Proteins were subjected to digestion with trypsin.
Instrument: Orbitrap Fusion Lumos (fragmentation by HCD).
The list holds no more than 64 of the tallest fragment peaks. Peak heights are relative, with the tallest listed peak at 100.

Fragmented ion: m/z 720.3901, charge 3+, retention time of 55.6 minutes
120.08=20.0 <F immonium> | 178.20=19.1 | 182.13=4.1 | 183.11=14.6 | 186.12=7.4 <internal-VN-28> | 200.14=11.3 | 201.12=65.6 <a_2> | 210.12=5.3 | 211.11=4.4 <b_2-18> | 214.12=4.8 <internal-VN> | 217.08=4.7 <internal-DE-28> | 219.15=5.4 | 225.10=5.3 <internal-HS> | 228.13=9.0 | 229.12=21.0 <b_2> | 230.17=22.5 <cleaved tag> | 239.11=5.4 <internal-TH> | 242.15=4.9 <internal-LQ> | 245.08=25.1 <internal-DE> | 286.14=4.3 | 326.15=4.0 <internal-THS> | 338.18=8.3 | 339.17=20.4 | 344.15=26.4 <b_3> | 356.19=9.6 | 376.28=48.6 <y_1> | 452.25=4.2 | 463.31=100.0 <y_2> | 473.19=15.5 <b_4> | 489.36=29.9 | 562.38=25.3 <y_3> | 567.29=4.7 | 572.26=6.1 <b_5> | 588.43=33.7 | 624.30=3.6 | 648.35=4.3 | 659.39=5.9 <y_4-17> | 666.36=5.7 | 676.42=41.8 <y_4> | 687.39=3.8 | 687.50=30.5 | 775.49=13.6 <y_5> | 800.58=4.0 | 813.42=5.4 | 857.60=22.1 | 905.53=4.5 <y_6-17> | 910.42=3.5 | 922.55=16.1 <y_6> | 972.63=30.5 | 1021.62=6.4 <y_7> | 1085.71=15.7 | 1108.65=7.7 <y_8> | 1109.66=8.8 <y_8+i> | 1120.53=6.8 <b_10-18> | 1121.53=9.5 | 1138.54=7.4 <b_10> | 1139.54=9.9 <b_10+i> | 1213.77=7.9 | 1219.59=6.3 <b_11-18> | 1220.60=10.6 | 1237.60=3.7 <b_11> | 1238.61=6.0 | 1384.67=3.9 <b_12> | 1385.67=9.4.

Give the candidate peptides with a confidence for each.
DLDEVLQTHSVFVNVSK[TMT6plex]
Estimated confidence: 99%